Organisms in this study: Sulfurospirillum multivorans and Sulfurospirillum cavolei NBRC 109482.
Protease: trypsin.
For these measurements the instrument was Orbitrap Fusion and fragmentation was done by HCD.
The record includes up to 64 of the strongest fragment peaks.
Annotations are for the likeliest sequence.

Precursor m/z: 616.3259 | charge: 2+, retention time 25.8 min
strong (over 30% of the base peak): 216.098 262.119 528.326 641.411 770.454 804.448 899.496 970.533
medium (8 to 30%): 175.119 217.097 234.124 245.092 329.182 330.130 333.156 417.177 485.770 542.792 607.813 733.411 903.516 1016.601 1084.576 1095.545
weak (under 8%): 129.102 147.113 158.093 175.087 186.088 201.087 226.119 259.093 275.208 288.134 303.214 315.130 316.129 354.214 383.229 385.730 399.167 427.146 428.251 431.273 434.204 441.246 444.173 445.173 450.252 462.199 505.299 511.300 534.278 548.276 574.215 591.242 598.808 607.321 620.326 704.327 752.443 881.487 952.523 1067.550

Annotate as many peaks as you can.
175.119 = y1+ +R, 303.214 = y2+ +K, 431.273 = y3+ +Q, 528.326 = y4+ +P, 641.411 = y5+ +L, 770.454 = y6+ +E, 385.730 = y6++, 899.496 = y7+ +E, 450.252 = y7++, 970.533 = y8+ +A, 485.770 = y8++, 1084.576 = y9+ +N, 542.792 = y9++, 262.119 = b2+ +FN, 333.156 = b3+ +A, 462.199 = b4+ +E, 591.242 = b5+ +E, 704.327 = b6+ +L, 158.093 = y1-NH3+, 511.300 = y4-NH3+, 752.443 = y6-H2O+, 881.487 = y7-H2O+, 441.246 = y7-H2O++, 952.523 = y8-H2O+, 1067.550 = y9-NH3+, 534.278 = y9-NH3++, 245.092 = b2-NH3+, 316.129 = b3-NH3+, 445.173 = b4-NH3+, 574.215 = b5-NH3+, 234.124 = a2+, 434.204 = a4+, 607.321 = prec-H2O++, 607.813 = prec-NH3++, 186.088 = NA internal, 201.087 = AE internal, 226.119 = PQ internal, 259.093 = EE internal, 315.130 = NAE internal, 330.130 = AEE internal, 354.214 = PQK internal, 444.173 = NAEE internal

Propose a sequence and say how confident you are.
FNAEELPQKR
ID confidence: 99%

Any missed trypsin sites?
1 found, after K9.

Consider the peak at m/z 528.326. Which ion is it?
That's y4+ at m/z 528.326, in other words the last 4 residues (PQKR), charge 1+.

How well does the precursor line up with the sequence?
Theoretical m/z = 616.3251, thus error = +1.3 ppm.

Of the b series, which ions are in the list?
b2, b3, b4, b5 and b6.